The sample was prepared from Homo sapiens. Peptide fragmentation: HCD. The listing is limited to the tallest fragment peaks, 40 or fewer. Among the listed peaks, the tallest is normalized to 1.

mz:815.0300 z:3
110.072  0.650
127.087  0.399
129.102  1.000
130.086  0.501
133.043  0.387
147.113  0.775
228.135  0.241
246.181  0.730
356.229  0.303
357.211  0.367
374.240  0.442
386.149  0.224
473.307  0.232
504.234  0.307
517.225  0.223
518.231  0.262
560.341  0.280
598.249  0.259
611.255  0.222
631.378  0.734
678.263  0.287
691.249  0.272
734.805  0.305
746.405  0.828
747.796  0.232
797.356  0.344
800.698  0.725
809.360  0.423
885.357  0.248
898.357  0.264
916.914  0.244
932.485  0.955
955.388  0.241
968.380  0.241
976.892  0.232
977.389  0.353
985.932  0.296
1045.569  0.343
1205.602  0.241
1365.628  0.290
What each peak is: 147.11 y1 +K; 246.18 y2 +V; 374.24 y3 +Q; 473.31 y4 +V; 560.34 y5 +S; 631.38 y6 +A; 746.41 y7 +D; 932.49 y8 +W; 1045.57 y9 +L; 1205.60 y10 +C[Carbamidomethyl]; 1365.63 y11 +C[Carbamidomethyl]; 916.91 y15++; 797.36 b6; 129.10 y1-H2O; 130.09 y1-NH3; 356.23 y3-H2O; 357.21 y3-NH3; 386.15 b3-NH3; 691.25 b11-NH3++; 747.80 b12-NH3++; 976.89 b16-H2O++; 977.39 b16-NH3++; 809.36 parent-NH3+++; 228.14 internal-VQ; 110.07 imm H; 133.04 imm C(cam)
Matches:
#1 [Carbamyl]-KAC[Carbamidomethyl]AHWSGHC[Carbamidomethyl]C[Carbamidomethyl]LWDASVQVK (confidence 99%)
Formula: C104H155N33O30S3
Monoisotopic mass: 2442.0780 Da
Share of listed intensity explained: 73%
Bonds covered: 13 of 19
Organism: Homo sapiens
Measured neutral mass: 2442.068 Da
Residues the ladder does not order: K1-H5, S7-H9